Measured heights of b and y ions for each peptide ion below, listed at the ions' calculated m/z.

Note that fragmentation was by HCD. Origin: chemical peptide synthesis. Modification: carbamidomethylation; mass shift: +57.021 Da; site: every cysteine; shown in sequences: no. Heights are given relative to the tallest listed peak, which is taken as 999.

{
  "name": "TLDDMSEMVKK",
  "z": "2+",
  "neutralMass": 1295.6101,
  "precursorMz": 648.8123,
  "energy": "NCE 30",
  "mz_array": [147.113, 215.139, 275.208, 330.166, 374.276, 426.720, 445.193, 484.233, 505.317, 541.746, 598.289, 634.359, 721.391, 852.432, 967.459, 1082.486, 1195.570],
  "intensity_array": [108, 393, 126, 97, 44, 27, 76, 15, 55, 177, 180, 38, 190, 178, 225, 999, 34],
  "label": ["y1", "b2", "y2", "b3", "y3", "y7++", "b4", "y8++", "y4", "y9++", "y10++", "y5", "y6", "y7", "y8", "y9", "y10"]
}

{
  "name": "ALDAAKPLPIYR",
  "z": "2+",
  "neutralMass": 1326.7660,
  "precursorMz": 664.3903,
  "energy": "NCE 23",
  "mz_array": [175.119, 185.128, 300.155, 338.182, 371.193, 442.230, 443.779, 479.298, 514.816, 548.319, 570.325, 572.330, 628.872, 661.403, 667.377, 758.456, 780.461, 886.551, 957.588, 990.598, 1028.625, 1143.652, 1153.662],
  "intensity_array": [53, 27, 97, 11, 155, 364, 53, 22, 150, 57, 91, 185, 31, 13, 11, 999, 36, 144, 90, 10, 17, 38, 24],
  "label": ["y1", "b2", "b3", "y2", "b4", "b5", "y7++", "y8++", "y9++", "y4", "b6", "y10++", "y11++", "y5", "b7", "y6", "b8", "y7", "y8", "b10", "y9", "y10", "b11"]
}

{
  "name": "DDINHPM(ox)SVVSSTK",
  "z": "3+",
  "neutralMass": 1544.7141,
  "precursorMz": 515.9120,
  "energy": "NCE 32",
  "mz_array": [147.113, 231.061, 248.160, 261.150, 335.193, 344.145, 422.225, 476.244, 521.293, 544.774, 595.247, 601.795, 620.361, 658.337, 707.393, 715.851, 854.429, 926.367, 951.482],
  "intensity_array": [289, 455, 155, 35, 120, 51, 404, 419, 613, 408, 58, 999, 91, 988, 243, 201, 55, 69, 697],
  "label": ["y1", "b2", "y2", "y5++", "y3", "b3", "y4", "y9++", "y5", "y10++", "b5", "y11++", "y6", "y12++", "y7", "y13++", "y8", "b8", "y9"]
}

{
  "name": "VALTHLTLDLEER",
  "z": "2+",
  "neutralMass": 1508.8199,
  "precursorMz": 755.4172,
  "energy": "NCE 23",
  "mz_array": [171.113, 175.119, 284.197, 304.162, 385.245, 522.303, 546.288, 563.299, 613.822, 635.388, 661.315, 670.364, 705.883, 736.435, 774.399, 849.519, 875.447, 964.546, 988.531, 1125.590, 1206.673, 1226.638, 1335.715],
  "intensity_array": [123, 220, 182, 295, 190, 517, 524, 589, 746, 701, 262, 771, 255, 221, 260, 130, 999, 472, 764, 610, 211, 254, 135],
  "label": ["b2", "y1", "b3", "y2", "b4", "b5", "y4", "y9++", "y10++", "b6", "y5", "y11++", "y12++", "b7", "y6", "b8", "y7", "b9", "y8", "y9", "b11", "y10", "b12"]
}

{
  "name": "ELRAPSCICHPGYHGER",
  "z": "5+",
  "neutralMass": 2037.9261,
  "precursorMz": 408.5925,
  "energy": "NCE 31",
  "mz_array": [175.119, 181.095, 243.134, 249.625, 272.465, 318.151, 331.156, 359.667, 361.183, 371.495, 399.235, 408.193, 409.189, 462.533, 470.272, 476.723, 498.242, 556.738, 613.280, 661.305, 661.311, 718.327, 736.812, 815.379, 952.438],
  "intensity_array": [439, 33, 36, 193, 151, 42, 51, 163, 397, 67, 100, 999, 327, 78, 77, 126, 240, 245, 83, 116, 116, 332, 44, 711, 79],
  "label": ["y1", "y3++", "b2", "y4++", "y7+++", "y8+++", "y5++", "y6++", "y3", "y9+++", "b3", "y7++", "y10+++", "y11+++", "b4", "y8++", "y4", "y9++", "y10++", "y5", "b11++", "y6", "y12++", "y7", "y8"]
}

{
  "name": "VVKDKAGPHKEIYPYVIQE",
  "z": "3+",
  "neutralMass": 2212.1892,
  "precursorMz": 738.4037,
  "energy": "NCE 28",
  "mz_array": [148.060, 199.144, 276.119, 327.239, 389.203, 442.266, 530.817, 570.361, 595.338, 641.398, 651.880, 698.420, 733.412, 748.388, 781.938, 863.470, 911.451, 913.004, 932.531, 969.546, 1302.753, 1465.816],
  "intensity_array": [260, 117, 999, 25, 260, 151, 19, 50, 32, 65, 58, 42, 208, 43, 69, 197, 30, 357, 53, 107, 34, 49],
  "label": ["y1", "b2", "y2", "b3", "y3", "b4", "b10++", "b5", "b11++", "b6", "b12++", "b7", "b13++", "y6", "b14++", "b15++", "y7", "b16++", "b9", "b17++", "b12", "b13"]
}

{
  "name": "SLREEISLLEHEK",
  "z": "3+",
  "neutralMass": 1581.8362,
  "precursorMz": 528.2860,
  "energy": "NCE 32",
  "mz_array": [147.113, 201.123, 207.111, 271.632, 276.155, 308.158, 328.174, 357.224, 364.701, 384.716, 408.217, 413.214, 428.232, 464.759, 484.774, 486.267, 542.257, 615.310, 654.351, 655.341, 691.867, 718.873, 728.394, 748.409, 768.425, 815.426, 855.457, 928.510, 968.541, 1041.594, 1170.636],
  "intensity_array": [85, 143, 31, 10, 91, 99, 147, 39, 33, 120, 139, 355, 128, 21, 17, 56, 465, 999, 41, 859, 58, 35, 386, 20, 313, 469, 432, 235, 13, 18, 45],
  "label": ["y1", "b2", "y3++", "y4++", "y2", "b5++", "y5++", "b3", "b6++", "y6++", "b7++", "y3", "y7++", "b8++", "y8++", "b4", "y4", "b5", "b11++", "y5", "y11++", "b12++", "b6", "y12++", "y6", "b7", "y7", "b8", "y8", "b9", "b10"]
}

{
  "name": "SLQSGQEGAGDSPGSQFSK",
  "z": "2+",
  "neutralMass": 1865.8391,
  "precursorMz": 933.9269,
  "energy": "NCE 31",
  "mz_array": [147.113, 201.123, 234.145, 329.182, 381.213, 416.214, 473.235, 509.272, 596.304, 601.294, 653.325, 730.337, 750.378, 787.358, 833.869, 837.410, 858.395, 915.417, 952.437, 1009.458, 1080.496, 1117.476, 1137.517, 1266.560, 1394.618, 1451.640, 1538.672],
  "intensity_array": [88, 258, 220, 263, 274, 115, 83, 130, 100, 73, 90, 132, 999, 37, 67, 601, 47, 16, 127, 571, 187, 24, 648, 280, 67, 175, 262],
  "label": ["y1", "b2", "y2", "b3", "y3", "b4", "b5", "y4", "y5", "b6", "y6", "b7", "y7", "b8", "y17++", "y8", "b9", "b10", "y9", "y10", "y11", "b12", "y12", "y13", "y14", "y15", "y16"]
}